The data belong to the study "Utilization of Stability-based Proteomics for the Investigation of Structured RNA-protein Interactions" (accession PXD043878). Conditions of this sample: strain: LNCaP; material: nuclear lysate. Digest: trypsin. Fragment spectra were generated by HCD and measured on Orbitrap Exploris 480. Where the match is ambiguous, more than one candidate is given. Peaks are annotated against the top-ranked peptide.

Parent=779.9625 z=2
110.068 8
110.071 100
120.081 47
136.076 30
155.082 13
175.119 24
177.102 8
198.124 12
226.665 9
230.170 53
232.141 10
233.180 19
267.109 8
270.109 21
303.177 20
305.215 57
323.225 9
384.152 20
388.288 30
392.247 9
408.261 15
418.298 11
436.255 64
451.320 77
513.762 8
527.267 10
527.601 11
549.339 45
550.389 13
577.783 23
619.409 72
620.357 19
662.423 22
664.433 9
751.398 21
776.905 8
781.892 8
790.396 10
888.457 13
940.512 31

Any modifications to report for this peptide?
Yes - a TMTpro tag on the N-terminus and a TMTpro tag on K8.

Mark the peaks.
451.320 [y1], 619.409 [y3], 436.255 [b1], 305.215 [whole tag], 549.339 [b2], 940.512 [b5], 136.076 [immonium Y], 662.423 [b3], 408.261 [a1]

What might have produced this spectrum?
1. [TMTpro]-MLIYDPAK[TMTpro] (99%)

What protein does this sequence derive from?
Cyclin-dependent kinase 1 (CDK1, P06493), residues 267 to 274.

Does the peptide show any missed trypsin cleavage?
Zero.

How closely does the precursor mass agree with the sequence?
The m/z calculates to 779.9616, so the error is +1.2 ppm.